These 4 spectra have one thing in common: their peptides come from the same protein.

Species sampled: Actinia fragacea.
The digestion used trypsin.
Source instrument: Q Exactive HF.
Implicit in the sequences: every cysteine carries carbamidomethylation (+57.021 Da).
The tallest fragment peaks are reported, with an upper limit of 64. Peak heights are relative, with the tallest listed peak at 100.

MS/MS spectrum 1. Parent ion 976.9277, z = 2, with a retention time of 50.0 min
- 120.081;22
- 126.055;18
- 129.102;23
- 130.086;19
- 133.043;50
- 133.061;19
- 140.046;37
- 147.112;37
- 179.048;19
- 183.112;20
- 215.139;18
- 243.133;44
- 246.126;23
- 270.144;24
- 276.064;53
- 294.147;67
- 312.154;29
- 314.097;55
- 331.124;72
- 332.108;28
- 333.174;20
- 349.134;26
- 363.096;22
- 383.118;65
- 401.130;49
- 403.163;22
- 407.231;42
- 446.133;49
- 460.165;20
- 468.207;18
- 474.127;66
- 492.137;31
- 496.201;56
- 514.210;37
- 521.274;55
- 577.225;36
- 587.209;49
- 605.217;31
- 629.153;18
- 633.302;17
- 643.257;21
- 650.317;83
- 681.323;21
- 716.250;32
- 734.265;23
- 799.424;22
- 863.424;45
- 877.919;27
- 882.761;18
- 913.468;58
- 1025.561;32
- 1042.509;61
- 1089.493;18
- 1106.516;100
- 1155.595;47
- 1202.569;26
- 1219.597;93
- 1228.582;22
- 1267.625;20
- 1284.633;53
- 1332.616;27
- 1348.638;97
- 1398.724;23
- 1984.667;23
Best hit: ESDCIELENNVENLM(+15.99)K
Confidence: probable, 90%
Also possible: none close
Peak labels:
y1	147.112
y2	294.147
y3	407.231
y4	521.274
y5	650.317
y7	863.424
y9	1106.516
y10	1219.597
y11	1348.638
b3	332.108
b4	492.137
b5	605.217
b6	734.265
y1-H2O	129.102
y1-NH3	130.086
y7-CH4SO	799.424
y8-CH4SO	913.468
y9-CH4SO	1042.509
y9-NH3	1089.493
y10-CH4SO	1155.595
y10-NH3	1202.569
y11-CH4SO	1284.633
b3-H2O	314.097
b4-H2O	474.127
b5-H2O	587.209
b6-H2O	716.250
a5	577.225
internal-IE-CO	215.139
internal-IE	243.133
internal-DC	276.064
internal-SDC	363.096
internal-CIE	403.163
immonium C(cam)	133.043

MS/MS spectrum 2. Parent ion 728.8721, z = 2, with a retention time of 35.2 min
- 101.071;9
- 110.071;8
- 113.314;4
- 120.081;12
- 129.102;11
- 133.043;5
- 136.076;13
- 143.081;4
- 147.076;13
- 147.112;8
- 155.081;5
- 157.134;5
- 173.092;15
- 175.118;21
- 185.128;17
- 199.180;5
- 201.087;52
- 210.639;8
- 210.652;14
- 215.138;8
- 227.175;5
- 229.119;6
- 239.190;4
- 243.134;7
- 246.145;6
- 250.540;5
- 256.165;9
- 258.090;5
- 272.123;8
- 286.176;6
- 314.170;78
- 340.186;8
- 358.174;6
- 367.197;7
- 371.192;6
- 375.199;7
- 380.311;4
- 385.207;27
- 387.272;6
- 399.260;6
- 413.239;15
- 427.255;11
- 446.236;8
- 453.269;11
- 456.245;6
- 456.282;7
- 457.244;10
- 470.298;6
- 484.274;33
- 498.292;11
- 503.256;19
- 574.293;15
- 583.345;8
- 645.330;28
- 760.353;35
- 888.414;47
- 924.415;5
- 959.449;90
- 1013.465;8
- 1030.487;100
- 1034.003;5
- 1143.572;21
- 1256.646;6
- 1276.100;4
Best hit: AELLAAQDAAGAAER
Confidence: secure, 99%
Also possible: none close
Peak labels:
y1	175.118
y3	375.199
y4	446.236
y5	503.256
y6	574.293
y7	645.330
y8	760.353
y9	888.414
y10	959.449
y11	1030.487
y12	1143.572
y13	1256.646
b2	201.087
b3	314.170
b4	427.255
b5	498.292
y3-NH3	358.174
y11-NH3	1013.465
a2	173.092
a3	286.176
a4	399.260
a5	470.298
internal-AA	143.081
internal-LA-CO	157.134
internal-LA	185.128
internal-LL-CO	199.180
internal-EL-CO	215.138
internal-LL	227.175
internal-EL	243.134
internal-LAA	256.165
internal-AAE	272.123
immonium Q	101.071

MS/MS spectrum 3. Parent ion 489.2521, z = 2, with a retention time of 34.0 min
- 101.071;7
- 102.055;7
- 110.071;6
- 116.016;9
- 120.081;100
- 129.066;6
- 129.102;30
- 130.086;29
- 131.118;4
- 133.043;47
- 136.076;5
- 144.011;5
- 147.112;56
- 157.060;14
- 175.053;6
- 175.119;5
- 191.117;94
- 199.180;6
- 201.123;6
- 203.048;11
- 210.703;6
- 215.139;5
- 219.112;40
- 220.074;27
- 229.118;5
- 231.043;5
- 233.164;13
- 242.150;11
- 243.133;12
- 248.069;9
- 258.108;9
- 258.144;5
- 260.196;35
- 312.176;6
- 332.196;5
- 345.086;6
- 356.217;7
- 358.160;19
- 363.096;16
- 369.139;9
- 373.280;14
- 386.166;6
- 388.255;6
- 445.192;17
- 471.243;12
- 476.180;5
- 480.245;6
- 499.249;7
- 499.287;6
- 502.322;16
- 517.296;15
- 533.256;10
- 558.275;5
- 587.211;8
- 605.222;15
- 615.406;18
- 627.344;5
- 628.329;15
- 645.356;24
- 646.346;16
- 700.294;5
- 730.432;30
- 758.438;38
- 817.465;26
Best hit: CSDLEIIK
Confidence: secure, 99%
Also possible: none close
Peak labels:
y1	147.112
y2	260.196
y3	373.280
y4	502.322
y5	615.406
y6	730.432
y7	817.465
b2	248.069
b3	363.096
b4	476.180
b5	605.222
y1-H2O	129.102
y1-NH3	130.086
b3-H2O	345.086
b5-H2O	587.211
b6-H2O	700.294
a1	133.043
a2	220.074
prec-H2O^2	480.245
internal-LEI	356.217
internal-DLE	358.160
internal-SDLE	445.192
internal-DLEI	471.243
immonium E	102.055

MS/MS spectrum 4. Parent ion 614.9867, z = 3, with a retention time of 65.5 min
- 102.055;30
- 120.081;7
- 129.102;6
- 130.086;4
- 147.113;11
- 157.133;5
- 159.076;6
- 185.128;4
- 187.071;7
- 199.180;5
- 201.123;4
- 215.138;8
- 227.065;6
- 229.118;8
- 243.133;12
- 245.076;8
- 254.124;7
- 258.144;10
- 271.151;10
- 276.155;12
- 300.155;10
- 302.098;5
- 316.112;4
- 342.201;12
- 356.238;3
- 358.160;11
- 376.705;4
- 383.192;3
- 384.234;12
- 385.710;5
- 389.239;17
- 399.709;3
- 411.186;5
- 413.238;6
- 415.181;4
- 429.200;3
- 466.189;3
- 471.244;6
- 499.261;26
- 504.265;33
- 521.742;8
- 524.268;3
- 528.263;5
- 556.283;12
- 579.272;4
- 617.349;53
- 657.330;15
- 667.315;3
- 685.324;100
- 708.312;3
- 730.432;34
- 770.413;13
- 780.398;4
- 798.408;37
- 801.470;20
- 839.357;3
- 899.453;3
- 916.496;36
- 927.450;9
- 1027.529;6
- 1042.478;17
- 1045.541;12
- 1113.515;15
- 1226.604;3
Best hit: NRLN(+0.98)GELEDALIDLEK
Confidence: secure, 99%
Also possible: none close
Peak labels:
y1	147.113
y2	276.155
y3	389.239
y4	504.265
y5	617.349
y6	730.432
y7	801.470
y8	916.496
y9	1045.541
b2	271.151
b3	384.234
b4	499.261
b5	556.283
b6	685.324
b7	798.408
b7^2	399.709
b8	927.450
b9	1042.478
b9^2	521.742
b10	1113.515
b11	1226.604
y1-H2O	129.102
y1-NH3	130.086
y2-H2O	258.144
y9-H2O	1027.529
b2-NH3	254.124
b6-H2O	667.315
b7-H2O	780.398
a3	356.238
a6	657.330
a7	770.413
a8	899.453
internal-AL-CO	157.133
internal-GE-CO	159.076
internal-AL	185.128
internal-GE	187.071
internal-LN(+0.98)-CO	201.123
internal-EL-CO	215.138
internal-ED-H2O	227.065
internal-LN(+0.98)	229.118
internal-EL	243.133
internal-ED	245.076
internal-GEL	300.155
internal-N(+0.98)GE	302.098
internal-EDA	316.112
internal-LID	342.201
internal-LED	358.160
internal-DALI	413.238
internal-LN(+0.98)GE	415.181
internal-GELE	429.200
internal-IDLE	471.244
immonium E	102.055

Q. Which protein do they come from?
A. Myosin heavy chain, striated muscle-like isoform X1 (LOC116299520, A0A6P8IE54, Actinia tenebrosa).